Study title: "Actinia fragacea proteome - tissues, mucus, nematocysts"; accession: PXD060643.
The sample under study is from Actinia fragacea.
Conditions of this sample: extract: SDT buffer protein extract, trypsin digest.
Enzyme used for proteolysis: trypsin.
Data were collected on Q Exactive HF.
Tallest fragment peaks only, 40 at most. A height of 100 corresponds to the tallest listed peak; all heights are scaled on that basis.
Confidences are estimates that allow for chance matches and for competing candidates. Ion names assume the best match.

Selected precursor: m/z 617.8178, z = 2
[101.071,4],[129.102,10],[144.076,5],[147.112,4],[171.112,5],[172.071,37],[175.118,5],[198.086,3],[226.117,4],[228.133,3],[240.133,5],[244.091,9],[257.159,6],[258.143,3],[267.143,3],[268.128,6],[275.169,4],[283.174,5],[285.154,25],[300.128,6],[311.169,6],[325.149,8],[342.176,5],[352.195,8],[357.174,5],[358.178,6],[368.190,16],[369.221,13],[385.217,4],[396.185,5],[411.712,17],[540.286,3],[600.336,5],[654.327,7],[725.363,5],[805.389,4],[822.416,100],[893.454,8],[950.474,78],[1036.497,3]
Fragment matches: 175.12 -> y1, 369.22 -> y3, 540.29 -> y5, 654.33 -> y6, 725.36 -> y7, 822.42 -> y8, 411.71 -> y8++, 893.45 -> y9, 950.47 -> y10, 172.07 -> b2, 285.15 -> b3, 342.18 -> b4, 352.20 -> y3-NH3, 805.39 -> y8-NH3, 267.14 -> b3-H2O, 268.13 -> b3-NH3, 325.15 -> b4-NH3, 396.19 -> b5-NH3, 144.08 -> a2, 257.16 -> a3, 171.11 -> internal GI, 226.12 -> internal GAP, 228.13 -> internal GIG, 240.13 -> internal APA
Hits:
1. NGIGAPANGNPPR (confidence 0.99)
Monoisotopic mass: 1233.6214 Da
Precursor error: -0.3 ppm
Explained intensity: 80%
Protein: Chitinase-3-like protein 1 (LOC116288313, A0A6P8H3L0)
Protein positions: 275-287
Cleavage: one end was not made by the enzyme
Residues the ladder does not order: N1-G2, G9-N10